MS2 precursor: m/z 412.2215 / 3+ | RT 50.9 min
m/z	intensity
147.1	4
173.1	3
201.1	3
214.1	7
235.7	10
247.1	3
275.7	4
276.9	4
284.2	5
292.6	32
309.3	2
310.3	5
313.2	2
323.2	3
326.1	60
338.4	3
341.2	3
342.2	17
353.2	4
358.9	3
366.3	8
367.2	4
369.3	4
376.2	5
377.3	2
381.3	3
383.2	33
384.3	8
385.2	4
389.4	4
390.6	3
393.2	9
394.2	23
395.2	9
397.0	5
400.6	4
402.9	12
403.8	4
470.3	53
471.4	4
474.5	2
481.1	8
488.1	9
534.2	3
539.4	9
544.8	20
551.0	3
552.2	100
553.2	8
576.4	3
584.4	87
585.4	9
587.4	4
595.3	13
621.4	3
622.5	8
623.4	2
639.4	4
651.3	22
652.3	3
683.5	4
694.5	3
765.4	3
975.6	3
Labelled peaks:
b5+ 552.2
y5+ 584.4
b6++ 326.1
y4+ 470.3
b7++ 383.2
y5++ 292.6
b6+ 651.3
y6++ 342.2
y4++ 235.7
b9++ 488.1
y5+ iso1 585.4
b5+ iso1 553.2
b4+ 481.1
y4+ iso1 471.4
y6+ 683.5
y1+ 147.1
b5-H2O+ 534.2
b7+ 765.4
b6+ iso1 652.3
b9+ 975.6
Putative IDs:
* M[+15.9949]DAFAVNPLIK	confident
Elemental formula: C56H91N13O16S; Theoretical neutral mass: 1233.6427 Da; Error: -0.1 ppm; Intensity explained: 66%; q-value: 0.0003; Precursor neutral mass: 1233.643 Da; Order not fixed by the main ion series: M1-F4, P8-L9

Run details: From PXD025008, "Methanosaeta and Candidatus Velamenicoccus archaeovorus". Experimental condition: run type: fraction series; organism: Methanosaeta and Candidatus Velamenicoccus archaeovorus (enrichment culture); material: cells; medium: methanogenic medium with limonene as carbon source; fraction: gel slice 10. Proteolysis: trypsin. Acquisition: CID on LTQ Orbitrap Velos. Low-resolution MS/MS; allow 0.5 m/z on fragment masses.